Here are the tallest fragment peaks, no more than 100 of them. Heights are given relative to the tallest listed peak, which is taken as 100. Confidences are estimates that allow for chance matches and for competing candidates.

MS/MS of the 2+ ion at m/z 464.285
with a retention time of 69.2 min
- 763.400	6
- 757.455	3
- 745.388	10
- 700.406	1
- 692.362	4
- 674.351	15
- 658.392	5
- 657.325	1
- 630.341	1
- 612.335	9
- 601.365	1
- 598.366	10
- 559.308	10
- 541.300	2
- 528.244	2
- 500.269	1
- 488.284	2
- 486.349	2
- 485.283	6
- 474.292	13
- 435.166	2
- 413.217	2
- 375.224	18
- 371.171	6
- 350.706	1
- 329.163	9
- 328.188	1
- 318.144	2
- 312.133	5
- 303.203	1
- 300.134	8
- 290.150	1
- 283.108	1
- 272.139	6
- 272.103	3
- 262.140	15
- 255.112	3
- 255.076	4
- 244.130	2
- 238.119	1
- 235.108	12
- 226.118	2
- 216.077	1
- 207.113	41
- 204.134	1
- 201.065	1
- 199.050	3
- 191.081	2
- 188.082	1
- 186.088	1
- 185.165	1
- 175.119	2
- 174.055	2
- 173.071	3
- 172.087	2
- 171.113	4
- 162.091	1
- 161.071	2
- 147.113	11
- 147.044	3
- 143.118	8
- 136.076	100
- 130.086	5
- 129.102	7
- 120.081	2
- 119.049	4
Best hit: GIVGLANVGK (high, 90%)
Modified residues: none | Formula: C41H74N12O12 | Theoretical neutral mass: 926.5549 Da | Cleavages seen: 7 of 9 | Neutral mass: 926.555 Da | Termini: one end was not made by the enzyme | Order not fixed by the main ion series: G1-I2, A6-N7
Fragment annotation: 129.102 y1-H2O, 130.086 y1-NH3, 143.118 a2, 147.113 y1, 171.113 b2, 204.134 y2, 303.203 y3, 488.284 y5, 601.365 y6, 658.392 y7, 757.455 y8

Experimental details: Enzyme: trypsin. MS/MS fragmentation: HCD.